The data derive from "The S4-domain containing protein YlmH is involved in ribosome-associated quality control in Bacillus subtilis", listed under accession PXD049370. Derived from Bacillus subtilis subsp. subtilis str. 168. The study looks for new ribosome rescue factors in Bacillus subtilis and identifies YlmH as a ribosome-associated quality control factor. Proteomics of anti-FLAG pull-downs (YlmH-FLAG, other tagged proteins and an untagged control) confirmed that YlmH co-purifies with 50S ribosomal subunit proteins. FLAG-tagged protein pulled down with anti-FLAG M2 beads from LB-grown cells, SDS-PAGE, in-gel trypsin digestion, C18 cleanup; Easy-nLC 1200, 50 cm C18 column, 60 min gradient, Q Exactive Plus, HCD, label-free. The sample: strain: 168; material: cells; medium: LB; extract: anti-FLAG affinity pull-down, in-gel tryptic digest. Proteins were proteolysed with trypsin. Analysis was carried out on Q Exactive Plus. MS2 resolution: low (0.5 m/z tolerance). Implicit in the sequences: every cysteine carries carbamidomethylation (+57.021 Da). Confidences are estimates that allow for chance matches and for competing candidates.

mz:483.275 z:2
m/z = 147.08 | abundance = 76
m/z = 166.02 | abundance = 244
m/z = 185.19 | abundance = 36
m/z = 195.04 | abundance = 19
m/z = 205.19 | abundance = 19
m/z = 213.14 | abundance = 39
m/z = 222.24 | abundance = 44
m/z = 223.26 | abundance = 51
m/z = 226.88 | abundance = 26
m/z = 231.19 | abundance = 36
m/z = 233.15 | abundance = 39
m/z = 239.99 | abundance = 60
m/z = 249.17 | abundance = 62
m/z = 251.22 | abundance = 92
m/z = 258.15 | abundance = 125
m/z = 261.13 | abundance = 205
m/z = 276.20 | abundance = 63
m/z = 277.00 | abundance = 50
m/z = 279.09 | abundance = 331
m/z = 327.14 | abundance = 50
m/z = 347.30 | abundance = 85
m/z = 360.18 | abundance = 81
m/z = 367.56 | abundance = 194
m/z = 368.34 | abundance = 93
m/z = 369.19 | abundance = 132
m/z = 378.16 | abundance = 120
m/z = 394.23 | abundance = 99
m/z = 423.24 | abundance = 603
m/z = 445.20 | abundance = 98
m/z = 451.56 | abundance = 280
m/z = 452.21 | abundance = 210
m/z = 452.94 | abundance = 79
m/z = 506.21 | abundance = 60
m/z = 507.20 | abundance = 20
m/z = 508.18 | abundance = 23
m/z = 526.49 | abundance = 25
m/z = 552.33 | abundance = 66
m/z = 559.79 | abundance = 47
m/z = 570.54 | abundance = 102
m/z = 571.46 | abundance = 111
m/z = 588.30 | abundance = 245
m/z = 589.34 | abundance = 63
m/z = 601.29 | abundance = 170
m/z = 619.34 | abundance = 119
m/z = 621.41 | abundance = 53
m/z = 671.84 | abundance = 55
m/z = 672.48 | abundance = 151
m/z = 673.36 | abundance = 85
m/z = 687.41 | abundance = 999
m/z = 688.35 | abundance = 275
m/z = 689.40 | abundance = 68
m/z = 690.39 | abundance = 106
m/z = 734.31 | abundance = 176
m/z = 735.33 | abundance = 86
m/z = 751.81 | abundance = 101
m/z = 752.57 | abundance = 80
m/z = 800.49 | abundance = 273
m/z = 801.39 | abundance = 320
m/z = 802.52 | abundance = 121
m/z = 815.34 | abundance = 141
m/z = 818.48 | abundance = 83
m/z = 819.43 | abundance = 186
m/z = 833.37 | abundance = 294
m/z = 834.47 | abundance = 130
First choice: [Formyl]-HLVQLAEK
Certainty: high
Modifications: formylation on the N-terminus; Theoretical neutral mass: 964.5342 Da; Explained intensity: 51%; Backbone bonds with an ion: 7 of 7; Protein match: Putative aminopeptidase YhfE (yhfE, O07603)
Interpreted peaks:
m/z = 147.08 | abundance = 76 | label = y1
m/z = 166.02 | abundance = 244 | label = b1
m/z = 185.19 | abundance = 36 | label = unassigned
m/z = 195.04 | abundance = 19 | label = unassigned
m/z = 205.19 | abundance = 19 | label = unassigned
m/z = 213.14 | abundance = 39 | label = unassigned
m/z = 222.24 | abundance = 44 | label = unassigned
m/z = 223.26 | abundance = 51 | label = unassigned
m/z = 226.88 | abundance = 26 | label = unassigned
m/z = 231.19 | abundance = 36 | label = unassigned
m/z = 233.15 | abundance = 39 | label = unassigned
m/z = 239.99 | abundance = 60 | label = unassigned
m/z = 249.17 | abundance = 62 | label = unassigned
m/z = 251.22 | abundance = 92 | label = a2
m/z = 258.15 | abundance = 125 | label = y2-H2O
m/z = 261.13 | abundance = 205 | label = b2-H2O
m/z = 276.20 | abundance = 63 | label = y2
m/z = 277.00 | abundance = 50 | label = unassigned
m/z = 279.09 | abundance = 331 | label = b2
m/z = 327.14 | abundance = 50 | label = unassigned
m/z = 347.30 | abundance = 85 | label = y3
m/z = 360.18 | abundance = 81 | label = b3-H2O
m/z = 367.56 | abundance = 194 | label = unassigned
m/z = 368.34 | abundance = 93 | label = unassigned
m/z = 369.19 | abundance = 132 | label = unassigned
m/z = 378.16 | abundance = 120 | label = b3
m/z = 394.23 | abundance = 99 | label = unassigned
m/z = 423.24 | abundance = 603 | label = unassigned
m/z = 445.20 | abundance = 98 | label = unassigned
m/z = 451.56 | abundance = 280 | label = unassigned
m/z = 452.21 | abundance = 210 | label = unassigned
m/z = 452.94 | abundance = 79 | label = unassigned
m/z = 506.21 | abundance = 60 | label = b4
m/z = 507.20 | abundance = 20 | label = b4 iso1
m/z = 508.18 | abundance = 23 | label = unassigned
m/z = 526.49 | abundance = 25 | label = unassigned
m/z = 552.33 | abundance = 66 | label = unassigned
m/z = 559.79 | abundance = 47 | label = unassigned
m/z = 570.54 | abundance = 102 | label = unassigned
m/z = 571.46 | abundance = 111 | label = unassigned
m/z = 588.30 | abundance = 245 | label = y5
m/z = 589.34 | abundance = 63 | label = y5 iso1
m/z = 601.29 | abundance = 170 | label = b5-H2O
m/z = 619.34 | abundance = 119 | label = b5
m/z = 621.41 | abundance = 53 | label = unassigned
m/z = 671.84 | abundance = 55 | label = unassigned
m/z = 672.48 | abundance = 151 | label = unassigned
m/z = 673.36 | abundance = 85 | label = unassigned
m/z = 687.41 | abundance = 999 | label = y6
m/z = 688.35 | abundance = 275 | label = y6 iso1
m/z = 689.40 | abundance = 68 | label = unassigned
m/z = 690.39 | abundance = 106 | label = b6
m/z = 734.31 | abundance = 176 | label = unassigned
m/z = 735.33 | abundance = 86 | label = unassigned
m/z = 751.81 | abundance = 101 | label = unassigned
m/z = 752.57 | abundance = 80 | label = unassigned
m/z = 800.49 | abundance = 273 | label = y7
m/z = 801.39 | abundance = 320 | label = b7-H2O
m/z = 802.52 | abundance = 121 | label = b7-H2O iso1
m/z = 815.34 | abundance = 141 | label = unassigned
m/z = 818.48 | abundance = 83 | label = unassigned
m/z = 819.43 | abundance = 186 | label = b7
m/z = 833.37 | abundance = 294 | label = unassigned
m/z = 834.47 | abundance = 130 | label = unassigned